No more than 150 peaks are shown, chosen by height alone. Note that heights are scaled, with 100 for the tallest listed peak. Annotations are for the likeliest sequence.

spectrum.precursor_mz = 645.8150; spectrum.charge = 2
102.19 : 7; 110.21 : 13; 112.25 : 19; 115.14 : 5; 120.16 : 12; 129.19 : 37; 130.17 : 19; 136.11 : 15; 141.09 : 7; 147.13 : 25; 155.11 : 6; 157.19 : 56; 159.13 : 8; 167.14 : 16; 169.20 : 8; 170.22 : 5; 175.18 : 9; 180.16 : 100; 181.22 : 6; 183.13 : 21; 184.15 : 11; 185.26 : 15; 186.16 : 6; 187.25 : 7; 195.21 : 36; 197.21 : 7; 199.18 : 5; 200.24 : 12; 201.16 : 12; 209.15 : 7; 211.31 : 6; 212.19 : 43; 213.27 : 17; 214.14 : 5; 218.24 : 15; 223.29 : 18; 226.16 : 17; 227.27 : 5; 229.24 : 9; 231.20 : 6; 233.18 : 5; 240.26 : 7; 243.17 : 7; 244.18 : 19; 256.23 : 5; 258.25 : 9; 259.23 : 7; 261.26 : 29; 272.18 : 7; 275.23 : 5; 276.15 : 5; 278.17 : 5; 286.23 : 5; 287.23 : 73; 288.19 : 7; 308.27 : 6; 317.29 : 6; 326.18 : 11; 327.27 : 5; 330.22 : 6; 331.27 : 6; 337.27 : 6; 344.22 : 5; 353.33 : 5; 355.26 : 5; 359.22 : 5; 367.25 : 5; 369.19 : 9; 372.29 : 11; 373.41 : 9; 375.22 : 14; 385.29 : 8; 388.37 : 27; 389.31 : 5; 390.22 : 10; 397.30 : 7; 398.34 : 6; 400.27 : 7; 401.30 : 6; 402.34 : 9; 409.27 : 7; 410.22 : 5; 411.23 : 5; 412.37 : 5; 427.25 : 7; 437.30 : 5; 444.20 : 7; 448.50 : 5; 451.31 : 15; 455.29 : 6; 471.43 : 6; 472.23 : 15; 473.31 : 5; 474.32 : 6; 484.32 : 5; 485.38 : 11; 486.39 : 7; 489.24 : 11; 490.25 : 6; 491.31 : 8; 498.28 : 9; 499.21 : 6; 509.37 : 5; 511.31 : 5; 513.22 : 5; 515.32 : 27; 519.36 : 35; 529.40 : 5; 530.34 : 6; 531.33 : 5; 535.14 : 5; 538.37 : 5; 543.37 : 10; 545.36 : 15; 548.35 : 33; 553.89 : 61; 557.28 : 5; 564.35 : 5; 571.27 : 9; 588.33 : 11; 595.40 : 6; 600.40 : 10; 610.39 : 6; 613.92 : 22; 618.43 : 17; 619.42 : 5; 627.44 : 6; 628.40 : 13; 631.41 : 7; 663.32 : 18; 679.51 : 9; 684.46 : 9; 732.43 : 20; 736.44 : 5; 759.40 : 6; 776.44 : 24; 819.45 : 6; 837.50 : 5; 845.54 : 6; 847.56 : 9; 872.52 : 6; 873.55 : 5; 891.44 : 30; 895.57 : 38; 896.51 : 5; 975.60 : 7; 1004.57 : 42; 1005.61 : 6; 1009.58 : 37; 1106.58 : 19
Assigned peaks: 287.23 b2, 1004.57 y9, 129.19 y1-H2O, 548.35 y5, 891.44 y8, 261.26 y2, 515.32 b4, 147.13 y1, 776.44 y7, 244.18 y2-NH3, 663.32 y6, 628.40 b5, 372.29 a3 or y3-H2O, 390.22 y3, 600.40 a5, 491.31 y4, 400.27 b3, 243.17 y2-H2O, 530.34 y5-H2O, 1005.61 y9+i, 759.40 y7-NH3, 474.32 y4-NH3, 610.39 b5-H2O
Proposed peptide: (ac)-IMIDLDGTENK (favoured, 75%)
Observed mass: 1289.615 Da

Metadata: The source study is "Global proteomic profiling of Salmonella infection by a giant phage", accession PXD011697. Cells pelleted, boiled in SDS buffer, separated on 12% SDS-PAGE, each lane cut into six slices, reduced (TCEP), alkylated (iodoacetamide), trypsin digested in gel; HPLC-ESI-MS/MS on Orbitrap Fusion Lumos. Experimental condition: organism: Salmonella enterica serovar Typhimurium; material: cells; medium: M9CA medium with glucose. Cleaved with trypsin. The instrument was Orbitrap Fusion Lumos. Fragment tolerance: 0.5 m/z.